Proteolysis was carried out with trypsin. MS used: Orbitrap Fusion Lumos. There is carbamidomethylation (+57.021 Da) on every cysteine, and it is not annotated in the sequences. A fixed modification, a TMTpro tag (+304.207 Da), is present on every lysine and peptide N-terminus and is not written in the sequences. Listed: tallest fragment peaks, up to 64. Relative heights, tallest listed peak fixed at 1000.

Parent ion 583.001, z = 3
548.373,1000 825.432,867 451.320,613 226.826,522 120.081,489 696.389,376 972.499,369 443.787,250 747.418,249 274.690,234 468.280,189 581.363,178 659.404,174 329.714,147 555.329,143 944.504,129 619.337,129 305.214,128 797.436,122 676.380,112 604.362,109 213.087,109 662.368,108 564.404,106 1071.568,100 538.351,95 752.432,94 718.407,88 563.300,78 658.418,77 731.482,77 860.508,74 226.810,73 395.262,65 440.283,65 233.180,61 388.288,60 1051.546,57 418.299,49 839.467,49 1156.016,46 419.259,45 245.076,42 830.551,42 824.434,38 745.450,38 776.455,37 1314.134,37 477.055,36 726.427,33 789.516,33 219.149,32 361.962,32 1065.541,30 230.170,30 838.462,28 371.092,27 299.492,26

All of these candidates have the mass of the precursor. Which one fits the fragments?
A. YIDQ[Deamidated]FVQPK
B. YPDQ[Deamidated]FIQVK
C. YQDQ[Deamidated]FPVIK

A, namely YIDQ[Deamidated]FVQPK.

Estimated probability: 99%
Peak labels: y1 451.320, y2 548.373, y2^2 274.690, b1 468.280, b2 581.363, b3 696.389, b4 825.432, b5 972.499, b6 1071.568, y3-H2O 658.418, y3-NH3 659.404, a1 440.283, a4 797.436, a5 944.504, int DQ[Deamidated] 245.076, imm F 120.081, cleaved tag 305.214